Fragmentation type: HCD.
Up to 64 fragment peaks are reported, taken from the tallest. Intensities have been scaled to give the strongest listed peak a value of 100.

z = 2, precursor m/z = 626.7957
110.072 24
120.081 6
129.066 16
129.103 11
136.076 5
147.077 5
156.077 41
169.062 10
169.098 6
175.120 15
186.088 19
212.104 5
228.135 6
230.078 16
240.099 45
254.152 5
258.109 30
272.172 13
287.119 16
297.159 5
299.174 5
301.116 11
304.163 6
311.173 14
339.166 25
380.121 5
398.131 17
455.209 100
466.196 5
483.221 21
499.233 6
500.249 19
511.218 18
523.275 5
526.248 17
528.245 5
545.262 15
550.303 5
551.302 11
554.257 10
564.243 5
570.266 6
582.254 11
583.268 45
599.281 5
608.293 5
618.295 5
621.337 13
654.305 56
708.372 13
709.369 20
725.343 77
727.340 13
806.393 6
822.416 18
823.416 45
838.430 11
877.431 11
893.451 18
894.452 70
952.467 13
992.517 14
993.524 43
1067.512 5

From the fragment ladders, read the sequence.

With m/z 626.7957 and charge 2+, the precursor has a neutral mass of 1251.577 Da.

y series, read from the C-terminus, beginning at water plus a proton (19.018):
y1 156.077: +137.059 = H
y2 287.119: +131.042 = M
y4 455.209: +168.090 = perhaps A + P (order unknown)
y5 526.248: +71.039 = A
y6 583.268: +57.020 = G
y7 654.305: +71.037 = A
y8 725.343: +71.038 = A
y9 838.430: +113.087 = L/I
y ion 952.467: +114.037 = a mass that would fit N, or G + G
How far from the last y ion to MH+? 300.12 = perhaps H + Y, or N + W (order unknown)

b ladder, read from the N-terminal end, beginning with a proton (1.007):
b2 186.088: +185.081 = perhaps A + N, or G + Q (order unknown)
b3 301.116: +115.028 = D
b ion 528.245: +227.129 = perhaps A + R, or L/I + N, or Q + V (order unknown)
b ion 599.281: +71.036 = A
b ion 727.340: +128.059 = perhaps Q, or A + G (order unknown)

These steps get as far as {185.081}D{114.037}LAAGA{168.090}MH, leaving the gaps open. L is written for L/I.

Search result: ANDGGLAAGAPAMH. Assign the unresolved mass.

185.081 = AN (calculated 185.080)
114.037 = GG (calculated 114.043)
168.090 = PA (calculated 168.090)
The peptide's calculated mass is 1251.567 Da.

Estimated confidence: 90%
Peak assignments: [(156.077, "y1"), (287.119, "y2"), (455.209, "y4"), (526.248, "y5"), (583.268, "y6"), (654.305, "y7"), (725.343, "y8"), (838.430, "y9"), (952.467, "y11"), (186.088, "b2"), (301.116, "b3"), (528.245, "b6"), (599.281, "b7"), (727.340, "b9"), (169.062, "b2-NH3"), (398.131, "b5-NH3"), (511.218, "b6-NH3"), (582.254, "b7-NH3"), (500.249, "a6"), (129.066, "internal-AG"), (169.098, "internal-AP"), (228.135, "internal-GGL"), (230.078, "internal-ND"), (297.159, "internal-AGAP"), (299.174, "internal-GGLA"), (110.072, "Imm-H")]